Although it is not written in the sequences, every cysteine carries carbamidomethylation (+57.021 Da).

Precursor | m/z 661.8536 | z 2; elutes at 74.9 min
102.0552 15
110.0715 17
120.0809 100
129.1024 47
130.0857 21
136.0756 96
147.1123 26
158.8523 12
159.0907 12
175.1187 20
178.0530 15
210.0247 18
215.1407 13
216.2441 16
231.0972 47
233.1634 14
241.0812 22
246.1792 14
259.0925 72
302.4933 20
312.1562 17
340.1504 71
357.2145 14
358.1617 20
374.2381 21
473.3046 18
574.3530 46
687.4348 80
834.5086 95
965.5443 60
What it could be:
1. EEVMFLTVQVK (confident)
Modifications: none; Chemical formula: C60H99N13O18S; Share of listed intensity explained: 74%; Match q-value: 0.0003; From protein: Alpha-2-macroglobulin (A2M, P01023); Position in protein: 98-108; Taxon: Homo sapiens; Neutral mass: 1321.693 Da; Peptide ends: one end was not made by the enzyme
Peak labels: 147.1123 is y1, 246.1792 is y2, 374.2381 is y3, 473.3046 is y4, 574.3530 is y5, 687.4348 is y6, 834.5086 is y7, 965.5443 is y8, 259.0925 is b2, 358.1617 is b3, 129.1024 is y1-18, 130.0857 is y1-17, 357.2145 is y3-17, 241.0812 is b2-18, 340.1504 is b3-18, 102.0552 is a1, 231.0972 is a2, 120.0809 is immonium F

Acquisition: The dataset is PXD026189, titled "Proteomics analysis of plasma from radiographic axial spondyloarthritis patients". The sample comes from Homo sapiens. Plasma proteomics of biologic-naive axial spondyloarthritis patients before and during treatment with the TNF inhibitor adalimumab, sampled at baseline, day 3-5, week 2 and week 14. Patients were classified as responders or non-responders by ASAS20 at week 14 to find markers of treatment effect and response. Cleavage enzyme: trypsin. Instrument for these spectra: Q Exactive HF.